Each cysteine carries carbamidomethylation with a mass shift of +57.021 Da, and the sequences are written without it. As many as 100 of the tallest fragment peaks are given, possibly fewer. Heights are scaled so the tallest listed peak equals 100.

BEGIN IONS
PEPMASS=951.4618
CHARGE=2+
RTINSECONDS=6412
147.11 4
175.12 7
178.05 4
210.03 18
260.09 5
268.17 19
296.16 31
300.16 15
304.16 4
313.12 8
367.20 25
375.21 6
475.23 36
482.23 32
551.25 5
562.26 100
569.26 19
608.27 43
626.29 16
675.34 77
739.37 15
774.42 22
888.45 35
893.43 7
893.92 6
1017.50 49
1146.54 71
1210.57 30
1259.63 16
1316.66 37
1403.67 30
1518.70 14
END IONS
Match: QAIADSGLEENVISGNER
Assignment confidence: high
Other candidates: none found
PTMs: none
Formula: C77H128N24O32
Calculated mass: 1900.9126 Da
Precursor error: -1.9 ppm
Backbone bonds with an ion: 13 of 17
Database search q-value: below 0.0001
Neutral mass: 1900.909 Da
Residues whose order the peaks leave open: Q1-A4, G15-N16
Fragment assignments: {"175.12": "y1 +R", "304.16": "y2 +E", "475.23": "y4 +GN", "562.26": "y5 +S", "675.34": "y6 +I", "774.42": "y7 +V", "888.45": "y8 +N", "1017.50": "y9 +E", "1146.54": "y10 +E", "1259.63": "y11 +L", "1316.66": "y12 +G", "1403.67": "y13 +S", "1518.70": "y14 +D", "296.16": "b3-NH3", "367.20": "b4-NH3", "482.23": "b5-NH3", "569.26": "b6-NH3", "626.29": "b7-NH3", "739.37": "b8-NH3", "1210.57": "b12-NH3", "260.09": "DSG internal", "300.16": "IAD internal"}

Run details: The proteins had been digested by trypsin. The measurements were made on Q Exactive.